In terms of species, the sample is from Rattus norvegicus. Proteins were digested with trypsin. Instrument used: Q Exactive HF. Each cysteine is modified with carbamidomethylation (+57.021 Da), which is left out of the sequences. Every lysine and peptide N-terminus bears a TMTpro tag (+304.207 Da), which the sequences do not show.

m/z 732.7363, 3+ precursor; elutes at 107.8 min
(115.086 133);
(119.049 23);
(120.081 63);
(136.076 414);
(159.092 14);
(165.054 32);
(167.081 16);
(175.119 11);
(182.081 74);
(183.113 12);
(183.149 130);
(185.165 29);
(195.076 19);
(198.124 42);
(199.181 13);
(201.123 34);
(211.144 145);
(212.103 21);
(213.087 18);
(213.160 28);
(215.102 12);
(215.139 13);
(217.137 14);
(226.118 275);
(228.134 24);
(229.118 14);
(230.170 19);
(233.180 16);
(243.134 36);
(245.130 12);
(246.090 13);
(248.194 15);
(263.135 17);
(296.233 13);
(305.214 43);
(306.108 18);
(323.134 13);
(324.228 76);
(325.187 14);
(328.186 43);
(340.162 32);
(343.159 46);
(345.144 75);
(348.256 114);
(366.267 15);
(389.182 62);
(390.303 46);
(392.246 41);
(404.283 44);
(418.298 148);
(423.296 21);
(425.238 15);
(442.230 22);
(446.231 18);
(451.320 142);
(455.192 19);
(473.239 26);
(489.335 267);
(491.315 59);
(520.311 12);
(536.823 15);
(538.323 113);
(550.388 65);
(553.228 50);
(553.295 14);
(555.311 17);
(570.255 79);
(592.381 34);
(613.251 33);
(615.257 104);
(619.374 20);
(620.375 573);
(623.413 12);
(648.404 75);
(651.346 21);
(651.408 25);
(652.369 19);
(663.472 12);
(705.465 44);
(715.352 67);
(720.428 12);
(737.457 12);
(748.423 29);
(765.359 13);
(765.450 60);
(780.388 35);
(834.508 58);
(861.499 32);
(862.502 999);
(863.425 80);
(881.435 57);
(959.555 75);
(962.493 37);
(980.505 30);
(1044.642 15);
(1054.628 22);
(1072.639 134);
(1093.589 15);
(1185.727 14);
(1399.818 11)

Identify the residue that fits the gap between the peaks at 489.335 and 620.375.
Spacing 131.040 -> methionine (M), residue mass 131.040.

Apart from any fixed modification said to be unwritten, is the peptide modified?
None to report.

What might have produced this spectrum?
IAMLEPLIVDLNPQYY (confident, 99%)

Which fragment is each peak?
136.076 → Imm-Y
182.081 → y1
183.149 → internal PL-CO
185.165 → internal IV-CO
198.124 → internal PQ-CO
201.123 → internal DL-CO
211.144 → internal PL
212.103 → internal NP
213.160 → internal IV
215.102 → internal VD
215.139 → internal LE-CO
217.137 → internal ML-CO
226.118 → internal PQ
228.134 → internal LN
229.118 → internal DL
243.134 → internal LE
245.130 → internal ML
305.214 → tag ion
324.228 → internal PLI
325.187 → internal LNP
328.186 → internal IVD
340.162 → internal NPQ
343.159 → internal DLN
345.144 → y2
389.182 → internal PQY
390.303 → a1
418.298 → b1
423.296 → internal PLIV
442.230 → internal VDLN
455.192 → y3-H2O
489.335 → b2
538.323 → internal PLIVD
553.228 → y4-NH3
570.255 → y4
592.381 → a3
620.375 → b3
651.408 → internal PLIVDL
834.508 → a5
862.502 → b5
959.555 → b6
1044.642 → a7
1054.628 → b7-H2O
1072.639 → b7
1185.727 → b8
1399.818 → b10

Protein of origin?
KIF-binding protein (Kifbp, Q4G074), residues 447 to 462.

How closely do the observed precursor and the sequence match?
Theory gives m/z 732.7364; the error is then -0.1 ppm.

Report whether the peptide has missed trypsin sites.
Zero missed sites.